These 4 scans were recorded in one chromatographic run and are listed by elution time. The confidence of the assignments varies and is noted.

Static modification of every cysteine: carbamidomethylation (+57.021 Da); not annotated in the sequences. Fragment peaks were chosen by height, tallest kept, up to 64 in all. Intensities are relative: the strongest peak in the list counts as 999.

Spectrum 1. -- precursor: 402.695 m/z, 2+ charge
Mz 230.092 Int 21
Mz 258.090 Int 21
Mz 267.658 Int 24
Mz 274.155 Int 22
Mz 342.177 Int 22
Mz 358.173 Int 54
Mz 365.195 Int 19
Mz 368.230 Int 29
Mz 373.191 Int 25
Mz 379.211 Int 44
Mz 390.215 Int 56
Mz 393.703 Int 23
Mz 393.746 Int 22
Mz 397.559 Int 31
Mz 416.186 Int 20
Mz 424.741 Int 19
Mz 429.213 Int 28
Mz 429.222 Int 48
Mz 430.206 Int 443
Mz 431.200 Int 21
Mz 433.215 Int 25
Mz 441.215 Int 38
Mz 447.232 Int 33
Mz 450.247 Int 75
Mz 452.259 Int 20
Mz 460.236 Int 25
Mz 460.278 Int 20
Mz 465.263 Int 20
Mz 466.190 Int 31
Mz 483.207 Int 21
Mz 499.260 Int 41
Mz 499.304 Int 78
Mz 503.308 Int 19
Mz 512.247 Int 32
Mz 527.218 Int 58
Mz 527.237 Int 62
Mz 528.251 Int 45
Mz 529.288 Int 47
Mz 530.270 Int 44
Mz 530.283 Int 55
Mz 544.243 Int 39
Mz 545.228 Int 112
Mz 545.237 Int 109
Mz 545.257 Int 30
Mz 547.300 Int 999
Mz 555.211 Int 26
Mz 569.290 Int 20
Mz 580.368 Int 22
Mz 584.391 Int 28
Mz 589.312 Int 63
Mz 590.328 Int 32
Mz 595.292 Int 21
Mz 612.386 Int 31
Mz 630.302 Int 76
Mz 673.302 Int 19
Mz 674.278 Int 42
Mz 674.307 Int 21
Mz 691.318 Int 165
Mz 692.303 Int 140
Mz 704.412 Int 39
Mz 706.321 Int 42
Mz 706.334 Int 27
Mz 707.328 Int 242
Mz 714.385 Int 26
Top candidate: PCPAGFR
Probability correct: 98%
Backbone bonds with an ion: 5 of 6
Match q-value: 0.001
Observed mass: 803.375 Da
Cleavage: one end was not made by the enzyme
Marked peaks: 230.092 a2, 258.090 b2, 274.155 y5^2, 373.191 internal-PAGF, 379.211 y3, 433.215 y4-NH3, 450.247 y4, 483.207 b5, 530.270 y5-NH3, 547.300 y5, 707.328 y6

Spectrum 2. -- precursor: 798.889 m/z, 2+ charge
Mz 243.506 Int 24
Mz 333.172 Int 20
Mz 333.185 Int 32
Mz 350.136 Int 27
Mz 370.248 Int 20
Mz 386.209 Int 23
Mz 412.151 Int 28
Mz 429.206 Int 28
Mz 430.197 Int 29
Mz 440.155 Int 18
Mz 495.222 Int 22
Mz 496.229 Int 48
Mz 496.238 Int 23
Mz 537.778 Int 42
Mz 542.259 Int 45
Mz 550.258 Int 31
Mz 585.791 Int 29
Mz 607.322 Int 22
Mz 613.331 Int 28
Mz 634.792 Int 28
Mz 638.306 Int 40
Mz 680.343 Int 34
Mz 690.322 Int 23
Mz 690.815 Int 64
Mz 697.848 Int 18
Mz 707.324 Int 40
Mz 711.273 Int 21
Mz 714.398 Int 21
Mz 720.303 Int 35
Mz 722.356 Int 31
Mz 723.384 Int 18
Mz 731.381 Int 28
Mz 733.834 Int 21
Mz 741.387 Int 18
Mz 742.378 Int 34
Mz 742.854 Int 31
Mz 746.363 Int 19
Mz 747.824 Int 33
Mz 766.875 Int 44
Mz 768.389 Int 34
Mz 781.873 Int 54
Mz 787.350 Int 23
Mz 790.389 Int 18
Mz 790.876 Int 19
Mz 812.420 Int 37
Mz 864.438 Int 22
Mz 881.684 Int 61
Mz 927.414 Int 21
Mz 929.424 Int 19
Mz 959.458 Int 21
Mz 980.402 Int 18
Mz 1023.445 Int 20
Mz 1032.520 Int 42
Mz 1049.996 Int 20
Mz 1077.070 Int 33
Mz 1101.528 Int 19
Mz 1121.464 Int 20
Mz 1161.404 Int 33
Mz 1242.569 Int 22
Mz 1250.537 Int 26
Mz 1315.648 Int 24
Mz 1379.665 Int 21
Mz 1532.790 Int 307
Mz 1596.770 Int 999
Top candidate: LQ[Deamidated]NANKAAM[Oxidation]AAYDAK
Probability correct: 40%
Next best: LQNAN[Deamidated]KAAM[Oxidation]AAYDAK, 25%; LQN[Deamidated]ANKAAM[Oxidation]AAYDAK, 20%
Too few site-determining ions to place the modification firmly.
Observed mass: 1595.763 Da
Marked peaks (top candidate): 333.172 y3, 496.238 y4, 542.259 b5, 550.258 y5-NH3, 638.306 y6, 690.322 b13^2, 723.384 b7-H2O, 733.834 y14-NH3^2, 741.387 b7, 790.389 prec-NH3^2, 812.420 b8, 927.414 y9, 959.458 b9, 1101.528 b11, 1596.770 prec

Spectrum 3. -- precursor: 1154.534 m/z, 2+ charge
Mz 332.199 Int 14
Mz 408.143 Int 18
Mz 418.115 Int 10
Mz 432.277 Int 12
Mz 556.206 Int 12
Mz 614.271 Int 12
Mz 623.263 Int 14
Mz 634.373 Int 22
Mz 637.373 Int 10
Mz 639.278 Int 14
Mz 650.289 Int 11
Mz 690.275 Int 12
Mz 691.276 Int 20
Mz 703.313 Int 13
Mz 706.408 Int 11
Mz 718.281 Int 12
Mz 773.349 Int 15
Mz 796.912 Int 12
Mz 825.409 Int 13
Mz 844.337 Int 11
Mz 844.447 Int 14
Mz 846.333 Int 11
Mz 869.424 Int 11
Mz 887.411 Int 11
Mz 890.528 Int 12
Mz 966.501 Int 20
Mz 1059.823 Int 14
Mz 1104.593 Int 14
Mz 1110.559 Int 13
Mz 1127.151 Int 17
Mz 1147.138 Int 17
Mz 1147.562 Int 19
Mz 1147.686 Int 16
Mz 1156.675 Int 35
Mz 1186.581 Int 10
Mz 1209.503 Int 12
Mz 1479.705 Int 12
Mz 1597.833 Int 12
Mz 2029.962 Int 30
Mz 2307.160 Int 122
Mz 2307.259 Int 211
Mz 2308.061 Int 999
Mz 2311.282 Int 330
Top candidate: YDEYFLAGYSQ[Deamidated]GAHAAMATLK
Probability correct: 60%
Observed mass: 2307.053 Da
Marked peaks: 408.143 b3, 432.277 y4, 690.275 a5, 718.281 b5, 825.409 y8-NH3, 869.424 y17^2, 1186.581 y12, 1209.503 b10, 2029.962 y19, 2308.061 prec

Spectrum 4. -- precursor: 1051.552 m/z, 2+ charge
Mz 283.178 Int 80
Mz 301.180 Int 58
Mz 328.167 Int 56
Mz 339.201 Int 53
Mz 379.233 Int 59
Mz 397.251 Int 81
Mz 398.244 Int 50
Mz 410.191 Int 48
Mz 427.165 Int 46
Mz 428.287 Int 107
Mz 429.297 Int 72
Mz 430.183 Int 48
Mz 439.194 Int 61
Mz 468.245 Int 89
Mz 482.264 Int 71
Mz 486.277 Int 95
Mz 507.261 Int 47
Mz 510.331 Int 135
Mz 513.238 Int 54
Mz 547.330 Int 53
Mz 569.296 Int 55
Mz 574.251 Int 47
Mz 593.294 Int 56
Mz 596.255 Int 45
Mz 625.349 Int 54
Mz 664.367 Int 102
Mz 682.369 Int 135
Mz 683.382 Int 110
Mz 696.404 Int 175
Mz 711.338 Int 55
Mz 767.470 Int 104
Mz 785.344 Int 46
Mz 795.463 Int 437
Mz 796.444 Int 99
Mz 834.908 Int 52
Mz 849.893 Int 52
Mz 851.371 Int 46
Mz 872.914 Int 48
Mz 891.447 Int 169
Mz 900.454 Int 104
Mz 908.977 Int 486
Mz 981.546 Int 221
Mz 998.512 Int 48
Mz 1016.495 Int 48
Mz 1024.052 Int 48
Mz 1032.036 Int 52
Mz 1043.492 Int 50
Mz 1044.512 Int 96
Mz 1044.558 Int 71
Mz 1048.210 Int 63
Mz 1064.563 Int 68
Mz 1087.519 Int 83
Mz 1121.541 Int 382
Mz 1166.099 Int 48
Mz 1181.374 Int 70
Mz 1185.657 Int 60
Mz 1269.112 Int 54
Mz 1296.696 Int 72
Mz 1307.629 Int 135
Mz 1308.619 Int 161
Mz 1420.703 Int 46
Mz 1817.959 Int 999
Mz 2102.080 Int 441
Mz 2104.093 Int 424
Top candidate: DGIPVSIIWGYN[Deamidated]Q[Deamidated]TQPIAK
Probability correct: 30%
Next best: DGIPVSIIWGYNQ[Deamidated]TQ[Deamidated]PIAK, 25%; DGIPVSIIWGYN[Deamidated]QTQ[Deamidated]PIAK, 20%
Too few site-determining ions to place the modification firmly.
Observed mass: 2101.089 Da
Marked peaks (top candidate): 339.201 internal-QPI, 428.287 y4, 482.264 b5, 510.331 internal-PVSII, 569.296 b6, 664.367 b7-H2O, 682.369 b7, 696.404 internal-PVSIIW, 767.470 a8, 795.463 b8, 900.454 y16-NH3^2, 908.977 y16^2, 981.546 b9, 1121.541 y10, 1307.629 y11, 1420.703 y12, 2102.080 prec

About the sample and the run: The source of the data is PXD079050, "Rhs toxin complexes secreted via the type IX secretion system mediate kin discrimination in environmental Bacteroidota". Sample from Chryseobacterium nematophagum. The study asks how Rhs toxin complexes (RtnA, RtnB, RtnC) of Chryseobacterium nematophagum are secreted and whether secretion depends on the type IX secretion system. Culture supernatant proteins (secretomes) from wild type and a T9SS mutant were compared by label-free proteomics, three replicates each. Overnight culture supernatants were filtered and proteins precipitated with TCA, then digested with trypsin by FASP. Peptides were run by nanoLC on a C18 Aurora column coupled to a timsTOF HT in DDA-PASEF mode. Sample conditions: material: culture supernatant (secreted proteins); genotype: wild type; time: overnight culture; extract: TCA precipitation. Proteins were subjected to digestion with trypsin. Recorded on timsTOF HT.